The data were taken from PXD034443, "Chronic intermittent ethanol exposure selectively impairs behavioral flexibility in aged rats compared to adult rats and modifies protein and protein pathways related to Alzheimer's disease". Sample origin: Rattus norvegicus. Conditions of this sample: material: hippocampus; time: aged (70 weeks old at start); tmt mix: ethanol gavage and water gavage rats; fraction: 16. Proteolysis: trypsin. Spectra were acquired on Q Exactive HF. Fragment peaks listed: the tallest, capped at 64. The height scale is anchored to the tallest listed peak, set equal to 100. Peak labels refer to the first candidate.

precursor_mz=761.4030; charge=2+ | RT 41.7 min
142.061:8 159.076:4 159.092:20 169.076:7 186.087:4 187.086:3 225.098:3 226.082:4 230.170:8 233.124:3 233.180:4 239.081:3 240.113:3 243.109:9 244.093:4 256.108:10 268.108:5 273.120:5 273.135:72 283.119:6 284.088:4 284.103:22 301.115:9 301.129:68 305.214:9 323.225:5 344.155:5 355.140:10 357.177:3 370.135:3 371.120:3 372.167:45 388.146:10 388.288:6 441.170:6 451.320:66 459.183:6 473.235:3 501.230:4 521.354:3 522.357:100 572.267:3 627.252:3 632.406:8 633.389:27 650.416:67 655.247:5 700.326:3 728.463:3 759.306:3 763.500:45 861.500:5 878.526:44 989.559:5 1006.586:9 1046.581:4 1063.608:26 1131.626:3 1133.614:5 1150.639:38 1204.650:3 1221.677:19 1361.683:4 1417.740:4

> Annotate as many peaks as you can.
[(159.076, "int(AS)"), (159.092, "immonium W"), (186.087, "int(GQ)"), (244.093, "int(QD)"), (273.120, "int(SGQ)"), (273.135, "a(2)"), (283.119, "b(2)-H2O"), (284.103, "b(2)-NH3"), (301.115, "int(GQD)"), (301.129, "b(2)"), (305.214, "cleaved tag"), (344.155, "int(ASGQ)"), (355.140, "b(3)-NH3"), (357.177, "int(QDL)"), (372.167, "b(3)"), (388.146, "int(SGQD)"), (451.320, "y(1)"), (522.357, "y(2)"), (627.252, "b(6)-NH3"), (632.406, "y(3)-H2O"), (633.389, "y(3)-NH3"), (650.416, "y(3)"), (759.306, "b(7)"), (763.500, "y(4)"), (861.500, "y(5)-NH3"), (878.526, "y(5)"), (989.559, "y(6)-NH3"), (1006.586, "y(6)"), (1046.581, "y(7)-NH3"), (1063.608, "y(7)"), (1133.614, "y(8)-NH3"), (1150.639, "y(8)"), (1204.650, "y(9)-NH3"), (1221.677, "y(9)")]

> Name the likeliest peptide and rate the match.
{"NWASGQDLQAK[TMTpro]": "99%"}

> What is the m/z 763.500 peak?
The peak at m/z 763.500 is the ion y(4), which here means the last 4 residues (LQAK), charge 1+.